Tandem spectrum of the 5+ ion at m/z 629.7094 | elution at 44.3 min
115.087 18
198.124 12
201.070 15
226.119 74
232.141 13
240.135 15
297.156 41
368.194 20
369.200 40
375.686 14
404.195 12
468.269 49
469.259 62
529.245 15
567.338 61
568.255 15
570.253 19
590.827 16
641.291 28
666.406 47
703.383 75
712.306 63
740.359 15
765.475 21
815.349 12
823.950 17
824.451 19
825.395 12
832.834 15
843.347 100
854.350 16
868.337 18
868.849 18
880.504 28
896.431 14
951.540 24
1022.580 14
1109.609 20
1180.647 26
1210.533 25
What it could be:
1) [Acetyl]-PADSGWMPQAAPC[Carbamidomethyl]LSGAPQASAADVVVVHGR, probability 0.90
Chemical formula: C135H210N40O43S2
Calculated monoisotopic mass: 3143.4917 Da
Precursor error: +6.0 ppm
Protein match: 3-ketoacyl-CoA thiolase, peroxisomal (ACAA1, P09110)
Species: Homo sapiens
Observed mass: 3143.511 Da
Stretches of unproven order: P1-A17, P18-Q19, G30-R31
Interpreted peaks: 198.124 is internal PQ-CO, 226.119 is internal PQ, 232.141 is y2, 240.135 is internal AAP, 297.156 is internal PQA, 368.194 is internal PQAA, 369.200 is y3, 468.269 is y4, 469.259 is y14³⁺, 567.338 is y5, 590.827 is y12²⁺, 666.406 is y6, 703.383 is y14²⁺, 765.475 is y7, 880.504 is y8, 951.540 is y9, 1022.580 is y10, 1109.609 is y11, 1180.647 is y12

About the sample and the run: Species: Homo sapiens. Peptides were fragmented with HCD.